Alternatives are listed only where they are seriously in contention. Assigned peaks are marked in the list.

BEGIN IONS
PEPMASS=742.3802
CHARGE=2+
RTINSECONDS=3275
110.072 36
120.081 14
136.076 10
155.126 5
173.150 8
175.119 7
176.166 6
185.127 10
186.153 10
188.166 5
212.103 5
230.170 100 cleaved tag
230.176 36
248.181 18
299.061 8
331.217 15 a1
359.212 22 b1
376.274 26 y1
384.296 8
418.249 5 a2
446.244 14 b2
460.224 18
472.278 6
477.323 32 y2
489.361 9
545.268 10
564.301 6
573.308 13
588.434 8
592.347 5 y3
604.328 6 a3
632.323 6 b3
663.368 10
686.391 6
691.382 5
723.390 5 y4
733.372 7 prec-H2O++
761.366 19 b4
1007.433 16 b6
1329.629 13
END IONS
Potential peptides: {"(+229.16)-ESWEMDTK(+229.16)": 0.99}
Elemental formula: C59[13C]8H104N12[15N]2O21S
Calculated mass: 1482.7430 Da
Precursor error: +1.9 ppm
Share of listed intensity explained: 49%
Bonds covered: 7 of 7
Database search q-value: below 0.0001
From protein: Peptidyl-prolyl cis-trans isomerase FKBP5 (FKBP5, Q13451)
Protein's organism: Homo sapiens

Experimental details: Organism(s): Homo sapiens. The sample: run type: fraction series; material: cells; fraction: 3. Enzyme: trypsin. Instrument: Q Exactive HF (fragmentation by HCD).